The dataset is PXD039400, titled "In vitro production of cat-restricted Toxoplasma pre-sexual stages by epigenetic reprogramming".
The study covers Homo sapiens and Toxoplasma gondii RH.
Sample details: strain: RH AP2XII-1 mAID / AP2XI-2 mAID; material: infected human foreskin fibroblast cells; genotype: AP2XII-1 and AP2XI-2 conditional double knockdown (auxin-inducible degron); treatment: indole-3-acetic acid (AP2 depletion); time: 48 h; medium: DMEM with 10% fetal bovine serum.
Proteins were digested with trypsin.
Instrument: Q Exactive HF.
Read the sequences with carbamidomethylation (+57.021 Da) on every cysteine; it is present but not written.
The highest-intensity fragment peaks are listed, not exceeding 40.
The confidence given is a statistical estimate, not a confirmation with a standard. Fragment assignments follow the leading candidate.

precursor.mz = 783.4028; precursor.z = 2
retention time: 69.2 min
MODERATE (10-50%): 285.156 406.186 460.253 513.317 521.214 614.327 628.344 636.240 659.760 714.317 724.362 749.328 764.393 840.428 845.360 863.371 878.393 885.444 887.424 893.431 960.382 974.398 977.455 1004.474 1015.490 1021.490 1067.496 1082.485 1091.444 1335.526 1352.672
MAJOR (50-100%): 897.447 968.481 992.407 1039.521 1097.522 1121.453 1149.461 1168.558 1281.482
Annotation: y12 1168.558, y9 897.447, y10 968.481, y11 1039.521, y14 1352.672, y8 840.428, y5 513.317, b3 285.156, y6 628.344
Sequences that fit:
  NVAIEAAGPDDGLAPR (99%)
Chemical formula: C66H108N20O24
Monoisotopic mass: 1564.7845 Da
Bond coverage: 9 of 15
Protein: Uncharacterized protein (TGRH88_043550, A0A7J6K0G3)
Observed mass: 1564.791 Da